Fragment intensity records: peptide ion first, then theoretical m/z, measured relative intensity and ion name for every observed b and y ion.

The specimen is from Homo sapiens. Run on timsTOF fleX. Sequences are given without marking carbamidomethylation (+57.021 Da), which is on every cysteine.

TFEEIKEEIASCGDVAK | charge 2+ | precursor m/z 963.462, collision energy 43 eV
(378.166 358) = b3;
(489.267 803) = y5;
(507.209 271) = b4;
(736.329 315) = y7;
(807.367 315) = y8;
(877.430 749) = b7;
(920.451 109) = y9;
(1049.493 478) = y10;
(1178.536 999) = y11;
(1609.705 402) = b14

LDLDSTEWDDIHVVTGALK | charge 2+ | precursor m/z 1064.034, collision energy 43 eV
(260.197 590) = y2;
(489.303 744) = y5;
(588.372 516) = y6;
(687.440 402) = y7;
(774.352 248) = b7;
(824.499 999) = y8;
(937.583 67) = y9;
(960.431 543) = b8;
(1167.637 275) = y11;
(1482.759 261) = y13

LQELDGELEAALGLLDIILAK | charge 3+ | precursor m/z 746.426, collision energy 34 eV
(331.234 353) = y3;
(371.193 280) = b3;
(444.318 506) = y4;
(449.802 378) = y8(2+);
(484.277 500) = b4;
(534.855 634) = y10(2+);
(570.374 274) = y11(2+);
(599.304 493) = b5;
(605.892 536) = y12(2+);
(656.325 506) = b6;
(672.429 682) = y6;
(785.368 158) = b7;
(785.513 365) = y7;
(819.987 567) = y16(2+);
(898.452 585) = b8;
(898.597 694) = y8;
(955.619 999) = y9;
(998.564 993) = y19(2+);
(1027.494 518) = b9;
(1068.703 286) = y10;
(1098.531 122) = b10;
(1139.740 128) = y11;
(1169.568 195) = b11;
(1210.777 353) = y12;
(1339.674 353) = b13;
(1339.820 420) = y13

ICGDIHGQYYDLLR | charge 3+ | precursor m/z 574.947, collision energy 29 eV
(274.122 160) = b2;
(348.660 394) = b6(2+);
(401.287 173) = y3;
(441.200 300) = b8(2+);
(446.170 157) = b4;
(516.314 91) = y4;
(582.793 418) = y9(2+);
(639.336 424) = y10(2+);
(679.377 317) = y5;
(696.849 220) = y11(2+);
(725.360 443) = y12(2+);
(805.375 999) = y13(2+);
(842.441 146) = y6;
(970.499 184) = y7;
(1027.521 102) = y8;
(1044.457 173) = b9;
(1164.580 66) = y9